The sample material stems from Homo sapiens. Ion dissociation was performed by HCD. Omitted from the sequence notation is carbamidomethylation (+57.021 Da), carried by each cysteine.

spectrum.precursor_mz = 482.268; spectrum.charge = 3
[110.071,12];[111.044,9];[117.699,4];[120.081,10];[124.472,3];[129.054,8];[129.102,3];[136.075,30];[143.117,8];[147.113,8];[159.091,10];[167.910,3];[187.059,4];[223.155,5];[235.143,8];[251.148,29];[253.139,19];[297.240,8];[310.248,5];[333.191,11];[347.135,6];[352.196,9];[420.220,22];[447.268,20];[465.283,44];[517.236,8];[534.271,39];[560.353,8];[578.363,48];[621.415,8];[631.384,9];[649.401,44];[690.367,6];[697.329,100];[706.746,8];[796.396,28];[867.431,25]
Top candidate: HLTLLAVYNSWK
Assignment confidence: 99%
Alternative assignments: -
Formula: C69H105N17O17
Calculated mass: 1443.7874 Da
Matched intensity: 81%
Cleavages seen: 10 of 11
Protein match: ATP-dependent RNA helicase DHX8 (DHX8, Q14562)
Taxon: Homo sapiens
Neutral mass: 1443.782 Da
Fragment ions: 147.113 = y1; 333.191 = y2; 420.220 = y3; 534.271 = y4; 697.329 = y5; 796.396 = y6; 867.431 = y7; 251.148 = b2; 352.196 = b3; 465.283 = b4; 578.363 = b5; 649.401 = b6; 129.102 = y1-H2O; 517.236 = y4-NH3; 447.268 = b4-H2O; 560.353 = b5-H2O; 631.384 = b6-H2O; 223.155 = a2; 110.071 = immonium H; 136.075 = immonium Y; 159.091 = immonium W